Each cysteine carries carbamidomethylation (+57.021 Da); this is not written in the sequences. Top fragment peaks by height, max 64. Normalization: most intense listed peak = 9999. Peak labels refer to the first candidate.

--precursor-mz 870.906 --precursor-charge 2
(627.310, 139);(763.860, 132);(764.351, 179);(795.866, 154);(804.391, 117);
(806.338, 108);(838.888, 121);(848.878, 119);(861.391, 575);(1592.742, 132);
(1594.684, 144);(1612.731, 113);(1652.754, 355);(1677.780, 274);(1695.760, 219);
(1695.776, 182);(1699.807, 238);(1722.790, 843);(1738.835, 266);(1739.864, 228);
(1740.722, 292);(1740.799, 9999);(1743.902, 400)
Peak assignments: {"y(5)": 627.310, "y(12)++": 763.860, "b(13)": 1594.684, "p": 1740.799}
Match: VDKENCRPDEVHDK
Match probability: 60%
Measured neutral mass: 1739.797 Da

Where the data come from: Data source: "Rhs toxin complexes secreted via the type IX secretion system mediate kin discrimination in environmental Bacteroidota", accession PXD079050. Derived from Chryseobacterium nematophagum. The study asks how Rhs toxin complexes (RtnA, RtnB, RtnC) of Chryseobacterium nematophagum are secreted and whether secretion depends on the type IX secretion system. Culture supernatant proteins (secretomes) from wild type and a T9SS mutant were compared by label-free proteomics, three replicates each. Conditions of this sample: material: culture supernatant (secreted proteins); time: overnight culture; extract: TCA precipitation. The digestion used trypsin. Measured on timsTOF HT.